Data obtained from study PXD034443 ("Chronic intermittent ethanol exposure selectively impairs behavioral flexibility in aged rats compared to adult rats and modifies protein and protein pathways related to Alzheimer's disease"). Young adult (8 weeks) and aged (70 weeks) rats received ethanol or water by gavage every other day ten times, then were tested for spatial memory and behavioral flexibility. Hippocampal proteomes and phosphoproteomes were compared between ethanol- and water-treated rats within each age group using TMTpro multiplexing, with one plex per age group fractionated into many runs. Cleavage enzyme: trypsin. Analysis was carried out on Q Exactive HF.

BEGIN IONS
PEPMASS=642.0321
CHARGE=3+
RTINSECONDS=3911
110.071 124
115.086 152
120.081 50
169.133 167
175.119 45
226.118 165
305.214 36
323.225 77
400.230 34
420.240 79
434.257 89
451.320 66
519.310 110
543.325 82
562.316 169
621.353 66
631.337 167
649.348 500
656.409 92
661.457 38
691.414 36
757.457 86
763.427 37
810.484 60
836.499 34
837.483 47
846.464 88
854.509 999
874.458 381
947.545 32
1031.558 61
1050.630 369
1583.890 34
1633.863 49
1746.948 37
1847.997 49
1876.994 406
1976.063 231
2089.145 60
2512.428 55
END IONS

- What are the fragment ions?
  175.119	y1
226.118	internal PQ
305.214	intact tag
434.257	b1
543.325	y5
562.316	b2
621.353	a3
631.337	b3-H2O
649.348	b3
656.409	y6
757.457	y7
836.499	y8-H2O
837.483	y8-NH3
846.464	a5
854.509	y8
874.458	b5
1050.630	y10

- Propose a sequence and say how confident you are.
  [+304.2071]-EQSPQPVPTLGPLTR
Confidence: secure
Other contenders: none close